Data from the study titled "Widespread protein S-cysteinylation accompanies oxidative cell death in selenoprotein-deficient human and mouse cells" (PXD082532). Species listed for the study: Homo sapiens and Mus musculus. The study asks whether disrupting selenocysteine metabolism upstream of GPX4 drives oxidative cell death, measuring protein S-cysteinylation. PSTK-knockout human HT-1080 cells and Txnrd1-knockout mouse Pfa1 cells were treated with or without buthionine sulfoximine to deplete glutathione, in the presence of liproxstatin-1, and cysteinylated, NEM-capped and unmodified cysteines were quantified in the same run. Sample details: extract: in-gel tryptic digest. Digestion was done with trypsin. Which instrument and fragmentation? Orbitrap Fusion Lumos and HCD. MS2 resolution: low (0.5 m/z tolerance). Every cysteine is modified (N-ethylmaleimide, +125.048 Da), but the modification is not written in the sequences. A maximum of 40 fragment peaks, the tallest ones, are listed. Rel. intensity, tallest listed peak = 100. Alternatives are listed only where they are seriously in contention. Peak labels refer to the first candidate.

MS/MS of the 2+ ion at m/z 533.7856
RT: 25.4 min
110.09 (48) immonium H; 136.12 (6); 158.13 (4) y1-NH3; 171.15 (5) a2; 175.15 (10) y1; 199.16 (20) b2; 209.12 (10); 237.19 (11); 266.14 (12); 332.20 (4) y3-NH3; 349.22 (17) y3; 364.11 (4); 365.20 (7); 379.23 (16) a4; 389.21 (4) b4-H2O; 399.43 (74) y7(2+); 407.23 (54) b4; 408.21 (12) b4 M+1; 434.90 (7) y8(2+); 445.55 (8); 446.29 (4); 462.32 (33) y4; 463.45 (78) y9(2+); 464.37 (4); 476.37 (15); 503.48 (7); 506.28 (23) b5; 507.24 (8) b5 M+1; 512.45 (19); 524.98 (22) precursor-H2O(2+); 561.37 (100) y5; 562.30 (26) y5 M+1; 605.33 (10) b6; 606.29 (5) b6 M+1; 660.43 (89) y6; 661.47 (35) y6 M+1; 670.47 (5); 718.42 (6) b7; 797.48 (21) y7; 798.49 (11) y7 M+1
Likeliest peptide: (+26.02)-DGAHVVISSR [0.80]